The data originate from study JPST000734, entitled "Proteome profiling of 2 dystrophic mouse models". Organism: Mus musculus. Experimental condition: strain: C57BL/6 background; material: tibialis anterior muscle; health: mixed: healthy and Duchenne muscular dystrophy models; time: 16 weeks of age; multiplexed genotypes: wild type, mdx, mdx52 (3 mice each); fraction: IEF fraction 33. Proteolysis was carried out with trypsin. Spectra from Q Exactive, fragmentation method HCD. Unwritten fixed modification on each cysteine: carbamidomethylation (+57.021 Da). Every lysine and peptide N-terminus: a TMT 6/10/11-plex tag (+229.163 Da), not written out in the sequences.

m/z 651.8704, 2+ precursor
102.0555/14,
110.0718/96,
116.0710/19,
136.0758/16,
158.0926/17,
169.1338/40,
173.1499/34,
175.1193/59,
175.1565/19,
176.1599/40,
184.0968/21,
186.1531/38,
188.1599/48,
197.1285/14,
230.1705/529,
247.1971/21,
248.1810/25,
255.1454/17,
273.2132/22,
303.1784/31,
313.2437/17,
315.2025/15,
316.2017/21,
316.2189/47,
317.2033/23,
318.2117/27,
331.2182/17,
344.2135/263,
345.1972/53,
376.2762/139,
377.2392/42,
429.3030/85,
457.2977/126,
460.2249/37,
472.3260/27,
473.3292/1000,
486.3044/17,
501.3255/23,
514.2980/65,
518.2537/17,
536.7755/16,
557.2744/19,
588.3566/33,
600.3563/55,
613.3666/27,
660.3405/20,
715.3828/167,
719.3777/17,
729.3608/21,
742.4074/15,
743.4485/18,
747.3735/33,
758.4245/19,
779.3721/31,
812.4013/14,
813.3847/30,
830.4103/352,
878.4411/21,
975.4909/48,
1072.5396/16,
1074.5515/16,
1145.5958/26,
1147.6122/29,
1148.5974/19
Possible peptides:
  NIE[+14.0157]DDPK 90%
Molecular formula: C51[13C]8H97N11[15N]2O19; Calculated monoisotopic mass: 1301.7233 Da; Mass error: +2.3 ppm; Bonds covered: 6 of 6; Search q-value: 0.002; Measured neutral mass: 1301.726 Da; Order taken from the database: none
Peaks accounted for:
102.0555/14 = n/a,
110.0718/96 = n/a,
116.0710/19 = n/a,
136.0758/16 = n/a,
158.0926/17 = n/a,
169.1338/40 = n/a,
173.1499/34 = n/a,
175.1193/59 = n/a,
175.1565/19 = n/a,
176.1599/40 = n/a,
184.0968/21 = n/a,
186.1531/38 = n/a,
188.1599/48 = n/a,
197.1285/14 = n/a,
230.1705/529 = whole tag,
247.1971/21 = n/a,
248.1810/25 = n/a,
255.1454/17 = n/a,
273.2132/22 = n/a,
303.1784/31 = n/a,
313.2437/17 = n/a,
315.2025/15 = n/a,
316.2017/21 = n/a,
316.2189/47 = a1,
317.2033/23 = n/a,
318.2117/27 = n/a,
331.2182/17 = n/a,
344.2135/263 = b1,
345.1972/53 = n/a,
376.2762/139 = y1,
377.2392/42 = n/a,
429.3030/85 = a2,
457.2977/126 = b2,
460.2249/37 = n/a,
472.3260/27 = n/a,
473.3292/1000 = y2,
486.3044/17 = n/a,
501.3255/23 = n/a,
514.2980/65 = n/a,
518.2537/17 = n/a,
536.7755/16 = n/a,
557.2744/19 = n/a,
588.3566/33 = y3,
600.3563/55 = b3,
613.3666/27 = n/a,
660.3405/20 = n/a,
715.3828/167 = b4,
719.3777/17 = n/a,
729.3608/21 = n/a,
742.4074/15 = n/a,
743.4485/18 = n/a,
747.3735/33 = n/a,
758.4245/19 = n/a,
779.3721/31 = n/a,
812.4013/14 = b5-H2O,
813.3847/30 = b5-NH3,
830.4103/352 = b5,
878.4411/21 = n/a,
975.4909/48 = n/a,
1072.5396/16 = n/a,
1074.5515/16 = n/a,
1145.5958/26 = n/a,
1147.6122/29 = n/a,
1148.5974/19 = n/a